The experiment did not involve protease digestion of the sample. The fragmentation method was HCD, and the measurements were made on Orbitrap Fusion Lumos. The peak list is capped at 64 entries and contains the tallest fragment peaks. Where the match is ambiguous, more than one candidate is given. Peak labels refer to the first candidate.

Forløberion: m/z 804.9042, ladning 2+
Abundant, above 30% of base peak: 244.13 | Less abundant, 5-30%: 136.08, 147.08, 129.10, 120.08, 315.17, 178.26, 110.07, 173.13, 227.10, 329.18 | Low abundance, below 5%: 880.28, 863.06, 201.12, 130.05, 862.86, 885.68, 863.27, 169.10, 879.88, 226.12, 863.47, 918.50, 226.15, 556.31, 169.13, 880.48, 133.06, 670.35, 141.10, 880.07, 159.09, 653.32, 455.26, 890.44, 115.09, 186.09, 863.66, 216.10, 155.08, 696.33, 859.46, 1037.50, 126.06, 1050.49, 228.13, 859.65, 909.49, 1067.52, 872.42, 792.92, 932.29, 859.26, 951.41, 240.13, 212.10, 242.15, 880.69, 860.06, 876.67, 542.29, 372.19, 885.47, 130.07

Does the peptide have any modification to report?
The answer is no.

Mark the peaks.
147.08 y1+ +Q
244.13 y2+ +P
315.17 y3+ +A
542.29 y5+ +IN
201.12 b2+ +SL
329.18 b3+ +Q
696.33 b6+ +FGY
1067.52 b10+
130.05 y1-NH3+
226.12 y2-H2O+
227.10 y2-NH3+
951.41 b9-NH3+
1050.49 b10-NH3+
173.13 a2+
141.10 AP-CO internal
169.10 AP internal
186.09 NA internal
216.10 NT internal
228.13 IN internal
242.15 LQ internal
372.19 NTGV internal
120.08 imm F
136.08 imm Y

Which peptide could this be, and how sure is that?
SLQFGYNTGVINAPQ
Certainty: confident
Alternative assignments: none

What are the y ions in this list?
y1, y2, y3 and y5.

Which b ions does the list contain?
b2, b3, b6 and b10.